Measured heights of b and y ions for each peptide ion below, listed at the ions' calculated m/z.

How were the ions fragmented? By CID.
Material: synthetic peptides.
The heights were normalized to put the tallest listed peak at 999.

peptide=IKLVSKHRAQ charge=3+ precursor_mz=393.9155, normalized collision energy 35
147.076 190 y_1
218.114 30 y_2
227.673 20 b_4^2
242.186 70 b_2
256.140 160 y_4^2
320.188 40 y_5^2
335.237 30 b_6^2
355.270 30 b_3
363.704 70 y_6^2
374.215 50 y_3
413.238 100 y_7^2
454.339 10 b_4
469.780 999 y_8^2
481.817 20 b_8^2
511.274 130 y_4
517.335 529 b_9^2
533.828 250 y_9^2
541.371 30 b_5
639.369 50 y_5
669.466 30 b_6
726.401 10 y_6

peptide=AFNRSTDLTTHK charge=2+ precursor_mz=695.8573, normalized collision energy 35
284.172 70 y_2
385.219 60 y_3
453.227 40 b_8^2
486.267 70 y_4
489.257 30 b_4
576.289 40 b_5
586.805 60 y_10^2
599.351 549 y_5
622.805 300 b_11^2
660.339 20 y_11^2
677.337 230 b_6
714.378 20 y_6
792.363 999 b_7
815.426 160 y_7
902.458 40 y_8
905.448 150 b_8
1006.495 170 b_9
1107.543 400 b_10
1244.602 160 b_11

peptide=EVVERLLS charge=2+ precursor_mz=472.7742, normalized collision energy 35
219.134 230 y_2
229.118 215 b_2
328.187 61 b_3
332.218 46 y_3
358.719 353 y_6^2
363.711 154 b_6^2
420.253 999 b_7^2
457.229 46 b_4
488.319 261 y_4
613.330 31 b_5
617.362 415 y_5
716.430 553 y_6
726.414 215 b_6
815.499 15 y_7
839.499 123 b_7

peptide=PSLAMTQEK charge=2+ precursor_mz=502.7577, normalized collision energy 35
147.113 26 y_1
185.092 237 b_2
253.134 13 y_4^2
276.155 158 y_2
298.176 223 b_3
318.655 66 y_5^2
354.173 26 y_6^2
369.213 210 b_4
404.214 105 y_3
410.715 158 y_7^2
454.231 184 y_8^2
601.301 105 b_6
636.302 670 y_5
707.339 999 y_6
729.360 105 b_7
820.423 880 y_7
858.403 145 b_8
907.455 513 y_8

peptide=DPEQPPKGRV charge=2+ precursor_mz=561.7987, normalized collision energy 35
213.087 10 b_2
327.208 10 y_6^2
331.209 10 y_3
342.130 30 b_3
391.238 20 y_7^2
455.759 30 y_8^2
470.188 80 b_4
503.259 20 b_9^2
504.285 999 y_9^2
556.357 20 y_5
653.409 280 y_6
781.468 40 y_7

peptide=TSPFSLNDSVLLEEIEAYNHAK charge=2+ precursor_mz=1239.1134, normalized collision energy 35
469.252 60 y_4
632.315 70 y_5
633.324 30 b_6
703.352 150 y_6
747.367 10 b_7
832.395 170 y_7
862.394 40 b_8
922.955 10 y_16^2
945.479 170 y_8
979.497 30 y_17^2
1023.013 110 y_18^2
1048.495 50 b_10
1074.521 300 y_9
1130.542 40 b_20^2
1145.073 999 y_20^2
1161.579 50 b_11
1166.061 10 b_21^2
1188.589 40 y_21^2
1203.564 470 y_10
1274.663 30 b_12
1316.648 460 y_11
1403.705 40 b_13
1429.732 589 y_12
1528.801 110 y_13
1532.748 40 b_14
1615.833 320 y_14
1645.832 20 b_15
1730.859 130 y_15
1774.875 30 b_16
1844.902 200 y_16
1845.912 120 b_17
1957.987 50 y_17

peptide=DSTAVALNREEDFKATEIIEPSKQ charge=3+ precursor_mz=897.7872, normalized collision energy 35
275.171 40 y_2
294.653 30 y_5^2
362.203 30 y_3
375.151 60 b_4
459.256 689 y_4
474.219 60 b_5
529.267 10 b_10^2
545.257 70 b_6
588.299 180 y_5
622.348 80 y_11^2
651.302 20 b_12^2
658.341 70 b_7
695.882 899 y_12^2
701.383 300 y_6
724.836 20 b_13^2
753.396 80 y_13^2
772.384 20 b_8
788.884 40 b_14^2
814.467 290 y_7
817.917 110 y_14^2
824.402 509 b_15^2
874.926 120 b_16^2
882.439 20 y_15^2
928.485 110 b_9
939.447 210 b_17^2
943.509 180 y_8
960.489 20 y_16^2
995.989 240 b_18^2
1017.511 110 y_17^2
1044.557 390 y_9
1052.531 380 b_19^2
1057.527 190 b_10
1074.053 210 y_18^2
1109.571 280 y_19^2
1115.594 480 y_10
1117.053 839 b_20^2
1159.105 90 y_20^2
1165.579 80 b_21^2
1186.570 380 b_11
1194.624 110 y_21^2
1209.095 300 b_22^2
1243.689 50 y_11
1245.148 90 y_22^2
1273.143 999 b_23^2
1288.664 20 y_23^2
1301.597 979 b_12
1390.758 30 y_12
1448.665 519 b_13
1505.785 10 y_13
1576.760 80 b_14
1647.797 20 b_15